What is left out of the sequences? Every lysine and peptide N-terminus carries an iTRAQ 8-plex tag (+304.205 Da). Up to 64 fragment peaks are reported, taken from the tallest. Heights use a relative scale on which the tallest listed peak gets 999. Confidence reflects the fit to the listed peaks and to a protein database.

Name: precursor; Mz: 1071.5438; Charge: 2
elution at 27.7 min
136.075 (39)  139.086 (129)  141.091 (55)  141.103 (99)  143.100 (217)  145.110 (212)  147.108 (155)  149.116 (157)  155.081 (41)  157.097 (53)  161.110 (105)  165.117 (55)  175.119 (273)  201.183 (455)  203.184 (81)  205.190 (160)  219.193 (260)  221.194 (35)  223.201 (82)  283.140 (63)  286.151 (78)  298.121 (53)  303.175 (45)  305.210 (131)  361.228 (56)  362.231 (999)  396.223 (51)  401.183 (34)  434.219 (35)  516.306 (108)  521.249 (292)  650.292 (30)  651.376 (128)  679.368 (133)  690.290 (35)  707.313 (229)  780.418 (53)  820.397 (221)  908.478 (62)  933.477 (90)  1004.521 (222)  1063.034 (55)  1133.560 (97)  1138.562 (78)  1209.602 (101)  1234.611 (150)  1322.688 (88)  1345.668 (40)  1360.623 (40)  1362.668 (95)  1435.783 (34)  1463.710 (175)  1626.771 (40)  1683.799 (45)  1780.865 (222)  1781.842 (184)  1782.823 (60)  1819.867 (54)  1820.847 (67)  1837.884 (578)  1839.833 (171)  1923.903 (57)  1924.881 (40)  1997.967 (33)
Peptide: GPGYTQTEAILGESMQR
Confidence: very high
PTMs: only the fixed ones
Calculated mass: 2141.0730 Da
Error: +0.0 ppm
Bond coverage: 16 of 16
Order taken from the database: none
Matched peaks:
175.119  y1
303.175  y2
434.219  y3
521.249  y4
650.292  y5
707.313  y6
820.397  y7
933.477  y8
1004.521  y9
1133.560  y10
1234.611  y11
1362.668  y12
1463.710  y13
1626.771  y14
1683.799  y15
1780.865  y16
362.231  b1
516.306  b3
679.368  b4
780.418  b5
908.478  b6
1138.562  b8
1209.602  b9
1322.688  b10
1435.783  b11
286.151  y2-NH3
690.290  y6-NH3
651.376  a4
1063.034  precursor-NH3^2
155.081  int(PG)
136.075  immonium Y
305.210  tag ion

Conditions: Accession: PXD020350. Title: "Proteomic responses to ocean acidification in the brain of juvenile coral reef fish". Sampled organism(s): Acanthochromis polyacanthus. Recorded for this sample: material: whole brain; time: juvenile, 5 weeks old; extract: protein, tryptic peptides, SCX fractionated; mixed channels: control and elevated CO2 (short-term, long-term, inter-generational) for sensitive and tolerant parental phenotypes. The protein sample was treated with trypsin for digestion. For these measurements the instrument was Q Exactive HF.